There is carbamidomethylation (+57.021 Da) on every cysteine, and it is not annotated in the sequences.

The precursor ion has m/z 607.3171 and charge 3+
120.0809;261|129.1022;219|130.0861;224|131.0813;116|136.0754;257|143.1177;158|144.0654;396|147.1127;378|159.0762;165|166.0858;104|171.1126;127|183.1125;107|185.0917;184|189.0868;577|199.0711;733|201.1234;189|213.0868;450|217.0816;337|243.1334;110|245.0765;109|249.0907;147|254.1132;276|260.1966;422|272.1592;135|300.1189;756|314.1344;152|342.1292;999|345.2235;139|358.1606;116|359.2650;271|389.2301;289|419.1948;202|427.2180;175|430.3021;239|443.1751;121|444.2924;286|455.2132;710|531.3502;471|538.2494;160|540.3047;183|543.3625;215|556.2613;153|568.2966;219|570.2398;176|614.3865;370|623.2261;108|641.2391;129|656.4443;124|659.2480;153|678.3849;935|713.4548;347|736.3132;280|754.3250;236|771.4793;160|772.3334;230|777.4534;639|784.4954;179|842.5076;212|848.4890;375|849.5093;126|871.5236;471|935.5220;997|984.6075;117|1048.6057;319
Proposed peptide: DTTPDELLSAVM(+15.99)TAVLK
ID confidence: almost certain, 99%
PTMs: oxidation on M12
Elemental formula: C78H134N18O29S
Calculated monoisotopic mass: 1818.9285 Da
Precursor error: +0.5 ppm
From protein: 3-ketoacyl-CoA thiolase, peroxisomal (ACAA1, P09110)
Residues: 58-74
Precursor neutral mass: 1818.929 Da
Order taken from the database: D1-T2, T3-E6
Fragment ions: 147.1127 [y1], 260.1966 [y2], 359.2650 [y3], 430.3021 [y4], 531.3502 [y5], 678.3849 [y6], 777.4534 [y7], 389.2301 [y7++], 848.4890 [y8], 935.5220 [y9], 1048.6057 [y10], 217.0816 [b2], 659.2480 [b6], 772.3334 [b7], 129.1022 [y1-H2O], 130.0861 [y1-NH3], 614.3865 [y6-CH4SO], 713.4548 [y7-CH4SO], 784.4954 [y8-CH4SO], 871.5236 [y9-CH4SO], 984.6075 [y10-CH4SO], 199.0711 [b2-H2O], 300.1189 [b3-H2O], 641.2391 [b6-H2O], 754.3250 [b7-H2O], 189.0868 [a2], 131.0813 [int. SA-CO], 143.1177 [int. AV-CO], 159.0762 [int. SA], 171.1126 [int. AV], 183.1125 [int. LS-H2O], 185.0917 [int. PD-CO], 201.1234 [int. LS], 213.0868 [int. PD], 243.1334 [int. EL], 245.0765 [int. DE], 249.0907 [int. M(+15.99)T], 272.1592 [int. LSA], 314.1344 [int. TPD], 342.1292 [int. PDE], 358.1606 [int. DEL], 419.1948 [int. AVM(+15.99)T], 443.1751 [int. TPDE], 455.2132 [int. PDEL], 568.2966 [int. PDELL]

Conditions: Taxonomy: Homo sapiens. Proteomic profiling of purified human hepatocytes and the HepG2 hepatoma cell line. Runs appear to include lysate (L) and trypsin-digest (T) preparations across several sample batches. The sample: method: Q Exactive, LC-MS/MS. The sample was digested using trypsin. Precursor fragmentation: HCD.